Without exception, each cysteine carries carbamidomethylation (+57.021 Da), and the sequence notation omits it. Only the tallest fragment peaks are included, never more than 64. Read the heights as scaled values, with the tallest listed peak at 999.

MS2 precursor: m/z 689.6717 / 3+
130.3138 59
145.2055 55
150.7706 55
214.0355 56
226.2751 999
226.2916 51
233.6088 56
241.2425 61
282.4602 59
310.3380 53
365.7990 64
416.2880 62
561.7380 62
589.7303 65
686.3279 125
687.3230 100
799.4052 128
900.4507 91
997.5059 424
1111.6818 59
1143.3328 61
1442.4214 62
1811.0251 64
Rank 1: VAEDPETSQIPTISYNFR (low)
Assigned peaks:
686.3279: y5
799.4052: y6
900.4507: y7
997.5059: y8

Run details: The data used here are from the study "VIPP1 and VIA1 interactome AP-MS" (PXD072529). The study's record names Synechocystis sp. PCC 6803 and Chlamydomonas reinhardtii. Conditions of this sample: extract: co-immunoprecipitation eluate, in-gel trypsin digest. Digest: trypsin. Frag. method: HCD.